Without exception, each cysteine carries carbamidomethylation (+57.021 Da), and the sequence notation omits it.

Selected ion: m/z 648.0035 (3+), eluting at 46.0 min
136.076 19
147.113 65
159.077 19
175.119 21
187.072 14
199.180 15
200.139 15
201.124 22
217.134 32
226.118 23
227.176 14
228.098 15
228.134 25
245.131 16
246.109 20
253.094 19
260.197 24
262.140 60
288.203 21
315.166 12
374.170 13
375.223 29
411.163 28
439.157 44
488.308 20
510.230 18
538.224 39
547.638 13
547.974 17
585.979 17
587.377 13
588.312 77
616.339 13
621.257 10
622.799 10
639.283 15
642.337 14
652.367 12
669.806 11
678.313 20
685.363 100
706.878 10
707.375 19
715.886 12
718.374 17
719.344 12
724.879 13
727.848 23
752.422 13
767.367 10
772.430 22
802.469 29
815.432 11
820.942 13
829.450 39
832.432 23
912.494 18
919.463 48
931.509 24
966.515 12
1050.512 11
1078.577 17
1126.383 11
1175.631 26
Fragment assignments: y1 +K 147.113, y2 +D 262.140, y3 +L 375.223, y4 +L 488.308, y5 +V 587.377, y7 +SQ 802.469, y8 +E 931.509, y9 +F 1078.577, y10 +P 1175.631, y10++ 588.312, y11++ +K 652.367, y13++ +VT 752.422, y14+++ +H 547.638, y15+++ +D 585.979, b2 +AD 187.072, b4 +DH 439.157, b5 +V 538.224, b7 +TK 767.367, b12++ 678.313, b13++ +V 727.848, b6-H2O 621.257, b12-NH3++ 669.806, b13-NH3++ 719.344, a2 159.077, a4 411.163, a5 510.230, internal-LL-CO 199.180, internal-QV-CO 200.139, internal-VT 201.124, internal-LL 227.176, internal-QV 228.134, internal-DH 253.094, internal-SQV 315.166, internal-PFE 374.170, y14+++ isotope 547.974
Candidates:
#1 ADDHVTKPFESQVLLDK, probability 99%
Molecular formula: C86H136N22O29 | Error: +2.2 ppm | Intensity explained: 57% | Protein: Response regulator (MXAN_4461, Q1D3Z1) | Neutral mass: 1940.989 Da

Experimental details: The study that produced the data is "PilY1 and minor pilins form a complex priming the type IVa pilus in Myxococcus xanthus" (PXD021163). The sample was taken from Myxococcus xanthus DK 1622. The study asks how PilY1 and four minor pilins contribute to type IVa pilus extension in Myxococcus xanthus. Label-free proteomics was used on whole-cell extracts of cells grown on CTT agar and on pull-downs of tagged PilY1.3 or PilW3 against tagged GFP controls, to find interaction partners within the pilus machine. Sample details: strain: DK1622 derivative. The digesting enzyme was trypsin. Note that the instrument was Q Exactive.